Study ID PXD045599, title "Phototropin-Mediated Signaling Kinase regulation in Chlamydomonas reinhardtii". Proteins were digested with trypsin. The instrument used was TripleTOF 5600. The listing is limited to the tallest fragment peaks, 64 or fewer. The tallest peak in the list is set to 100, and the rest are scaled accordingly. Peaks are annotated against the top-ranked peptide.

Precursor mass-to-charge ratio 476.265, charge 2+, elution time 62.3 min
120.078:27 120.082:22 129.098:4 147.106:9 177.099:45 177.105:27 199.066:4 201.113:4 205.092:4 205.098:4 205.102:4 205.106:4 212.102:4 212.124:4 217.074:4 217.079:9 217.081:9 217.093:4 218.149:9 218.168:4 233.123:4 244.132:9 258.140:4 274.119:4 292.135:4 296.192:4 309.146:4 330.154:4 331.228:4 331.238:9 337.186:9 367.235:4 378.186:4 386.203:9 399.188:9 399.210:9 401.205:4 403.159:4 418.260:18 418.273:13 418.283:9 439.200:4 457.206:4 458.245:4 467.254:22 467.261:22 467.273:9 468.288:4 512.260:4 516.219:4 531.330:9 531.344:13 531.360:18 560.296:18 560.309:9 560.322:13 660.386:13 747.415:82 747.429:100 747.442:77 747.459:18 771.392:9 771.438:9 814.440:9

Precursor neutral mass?
Result 950.515 Da; calc: (m/z − 1.00728) × 2.

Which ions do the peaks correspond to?
218.149 -> y2 | 331.238 -> y3 | 418.260 -> y4 | 531.344 -> y5 | 660.386 -> y6 | 747.429 -> y7 | 205.098 -> b2 | 274.119 -> b3-H2O | 403.159 -> b4-H2O | 177.105 -> a2 | 467.254 -> parent-H2O(2+) | 120.082 -> imm F

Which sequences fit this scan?
  GFSELSLAK	high

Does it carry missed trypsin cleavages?
Count: 0.

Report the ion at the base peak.
m/z 747.429 is assigned as y7, that is, the last 7 residues (SELSLAK), charge 1+.